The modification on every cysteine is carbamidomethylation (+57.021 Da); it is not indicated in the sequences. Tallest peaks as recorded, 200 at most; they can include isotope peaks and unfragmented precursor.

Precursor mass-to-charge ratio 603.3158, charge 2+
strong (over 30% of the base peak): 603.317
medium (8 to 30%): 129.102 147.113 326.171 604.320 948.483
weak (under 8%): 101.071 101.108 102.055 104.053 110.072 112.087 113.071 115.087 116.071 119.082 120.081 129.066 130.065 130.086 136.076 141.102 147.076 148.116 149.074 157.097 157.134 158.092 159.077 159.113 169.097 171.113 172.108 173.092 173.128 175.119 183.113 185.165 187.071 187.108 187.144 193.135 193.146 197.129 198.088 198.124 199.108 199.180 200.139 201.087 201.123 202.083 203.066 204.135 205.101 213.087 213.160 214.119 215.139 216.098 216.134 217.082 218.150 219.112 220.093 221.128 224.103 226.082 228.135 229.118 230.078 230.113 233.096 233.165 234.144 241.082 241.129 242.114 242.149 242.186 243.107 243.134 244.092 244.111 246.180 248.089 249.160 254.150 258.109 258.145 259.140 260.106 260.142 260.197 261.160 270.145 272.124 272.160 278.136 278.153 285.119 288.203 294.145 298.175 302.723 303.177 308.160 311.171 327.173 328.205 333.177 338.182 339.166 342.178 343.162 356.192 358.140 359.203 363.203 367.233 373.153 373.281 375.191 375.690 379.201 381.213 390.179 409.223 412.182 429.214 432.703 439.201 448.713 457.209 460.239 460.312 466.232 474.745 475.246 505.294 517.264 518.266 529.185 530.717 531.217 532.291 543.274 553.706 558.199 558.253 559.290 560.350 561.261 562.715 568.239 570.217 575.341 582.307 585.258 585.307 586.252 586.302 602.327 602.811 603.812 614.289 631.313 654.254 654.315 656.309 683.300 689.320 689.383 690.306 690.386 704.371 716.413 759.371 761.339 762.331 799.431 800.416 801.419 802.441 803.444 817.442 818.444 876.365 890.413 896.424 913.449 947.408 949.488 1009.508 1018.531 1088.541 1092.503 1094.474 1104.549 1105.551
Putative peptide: TRMQNDSILK
Confidence: 99%
Precursor mass error: -5.3 ppm; Explained intensity: 48%; From protein: Torsin-1A-interacting protein 1 (TOR1AIP1, Q5JTV8); Location: 299-308; Order not fixed by the main ion series: T1-R2
Peaks accounted for: parent^2 (603.317), y1 (147.113), y8 (948.483), y1-H2O (129.102), immonium M (104.053), y1-NH3 (130.086), y7 (817.442), y6 (689.383), y8 13C (949.488), immonium Q (101.071), y2 (260.197), y7-NH3 (800.416), y8^2 (474.745), b2-NH3 (241.129), y4 (460.312), y5 (575.341), y8-NH3^2 (466.232), y6 13C (690.386), y7 13C (818.444), y3 (373.281), immonium R-NH3 (112.087), y7-H2O (799.431), immonium K (101.108), y8^2 13C (475.246), y7^2 (409.223), y2-H2O (242.186), y7-NH3 13C (801.419), y1 13C (148.116)

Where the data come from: Sample origin: Homo sapiens. Recorded for this sample: material: saliva; clinical group: healthy; fraction: 7. Digestion of the proteins employed trypsin. Spectra were acquired by HCD fragmentation.